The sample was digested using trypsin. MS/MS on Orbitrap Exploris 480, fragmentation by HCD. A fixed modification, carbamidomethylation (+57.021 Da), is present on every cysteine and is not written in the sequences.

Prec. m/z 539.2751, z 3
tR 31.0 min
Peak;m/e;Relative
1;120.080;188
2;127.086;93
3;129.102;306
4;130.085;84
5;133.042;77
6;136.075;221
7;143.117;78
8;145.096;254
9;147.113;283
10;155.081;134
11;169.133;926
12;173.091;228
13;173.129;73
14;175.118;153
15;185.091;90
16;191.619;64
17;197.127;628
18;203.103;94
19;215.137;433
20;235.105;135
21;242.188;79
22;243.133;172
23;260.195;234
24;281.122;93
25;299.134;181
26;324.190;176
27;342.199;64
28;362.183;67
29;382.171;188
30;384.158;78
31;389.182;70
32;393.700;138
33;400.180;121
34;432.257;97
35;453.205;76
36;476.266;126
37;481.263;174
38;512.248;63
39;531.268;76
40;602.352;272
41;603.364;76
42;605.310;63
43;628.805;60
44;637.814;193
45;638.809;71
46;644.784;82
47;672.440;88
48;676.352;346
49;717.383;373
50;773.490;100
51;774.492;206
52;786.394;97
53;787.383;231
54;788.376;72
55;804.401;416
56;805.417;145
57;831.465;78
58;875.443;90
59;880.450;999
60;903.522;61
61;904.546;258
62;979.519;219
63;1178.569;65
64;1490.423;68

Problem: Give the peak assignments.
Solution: 147.113 y1 | 260.195 y2 | 476.266 y4 | 605.310 y5 | 676.352 y6 | 804.401 y7 | 875.443 y8 | 637.814 y12^2 | 243.133 b2 | 342.199 b3 | 129.102 y1-H2O | 130.085 y1-NH3 | 786.394 y7-H2O | 787.383 y7-NH3 | 393.700 y7-H2O^2 | 628.805 y12-H2O^2 | 324.190 b3-H2O | 215.137 a2 | 281.122 internal PSN-H2O | 299.134 internal PSN | 400.180 internal PSNT

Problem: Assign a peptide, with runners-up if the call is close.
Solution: EIVPSNTAQAESEIK
Match confidence: 99%